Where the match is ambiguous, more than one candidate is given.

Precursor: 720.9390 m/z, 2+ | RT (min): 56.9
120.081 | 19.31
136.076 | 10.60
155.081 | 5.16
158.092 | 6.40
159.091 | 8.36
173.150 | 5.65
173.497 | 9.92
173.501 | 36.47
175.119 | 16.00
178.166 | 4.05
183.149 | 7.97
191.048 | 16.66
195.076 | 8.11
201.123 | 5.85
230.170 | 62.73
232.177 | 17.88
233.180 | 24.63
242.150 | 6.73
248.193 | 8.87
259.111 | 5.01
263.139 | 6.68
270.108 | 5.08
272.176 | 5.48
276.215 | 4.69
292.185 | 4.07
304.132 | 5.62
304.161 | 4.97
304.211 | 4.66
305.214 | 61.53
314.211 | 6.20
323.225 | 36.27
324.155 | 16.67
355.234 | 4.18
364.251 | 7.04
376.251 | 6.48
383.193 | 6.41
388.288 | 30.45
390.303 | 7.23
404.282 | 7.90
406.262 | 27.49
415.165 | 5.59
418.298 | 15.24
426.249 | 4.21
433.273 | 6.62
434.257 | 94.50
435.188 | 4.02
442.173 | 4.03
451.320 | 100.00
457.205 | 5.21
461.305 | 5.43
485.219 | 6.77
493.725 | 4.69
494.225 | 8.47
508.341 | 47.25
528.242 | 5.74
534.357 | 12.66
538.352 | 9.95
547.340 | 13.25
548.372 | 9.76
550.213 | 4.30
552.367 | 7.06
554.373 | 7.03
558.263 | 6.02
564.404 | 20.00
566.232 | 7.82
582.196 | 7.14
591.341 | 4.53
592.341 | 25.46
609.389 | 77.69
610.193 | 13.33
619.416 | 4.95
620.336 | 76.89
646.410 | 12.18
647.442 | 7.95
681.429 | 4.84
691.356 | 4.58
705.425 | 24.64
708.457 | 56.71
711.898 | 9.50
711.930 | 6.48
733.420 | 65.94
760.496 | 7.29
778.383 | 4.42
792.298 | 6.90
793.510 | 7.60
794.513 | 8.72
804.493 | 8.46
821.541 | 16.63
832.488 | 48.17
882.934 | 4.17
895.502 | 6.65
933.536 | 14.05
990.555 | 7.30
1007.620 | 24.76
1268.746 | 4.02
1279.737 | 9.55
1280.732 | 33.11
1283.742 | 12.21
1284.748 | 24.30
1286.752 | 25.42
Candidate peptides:
- (+304.21)-EWIVTGK(+304.21) - near certain
Mods: a TMTpro tag on the N-terminus and a TMTpro tag on K7
Explained intensity: 49%
Bond coverage: 6 of 6
Measured neutral mass: 1439.863 Da
Order taken from the database: none
Fragment annotation: 159.091: imm. W, 201.123: int VT, 305.214: cleaved tag, 406.262: a1, 434.257: b1, 451.320: y1, 508.341: y2, 592.341: a2, 609.389: y3, 620.336: b2, 705.425: a3, 708.457: y4, 711.930: parent-H2O 2+, 733.420: b3, 804.493: a4, 821.541: y5, 832.488: b4, 933.536: b5, 990.555: b6, 1007.620: y6

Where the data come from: Species: Rattus norvegicus. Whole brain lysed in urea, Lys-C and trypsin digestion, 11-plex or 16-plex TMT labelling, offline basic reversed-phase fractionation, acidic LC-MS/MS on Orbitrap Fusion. The proteins had been digested by trypsin. For these measurements the instrument was Orbitrap Fusion and fragmentation was done by HCD.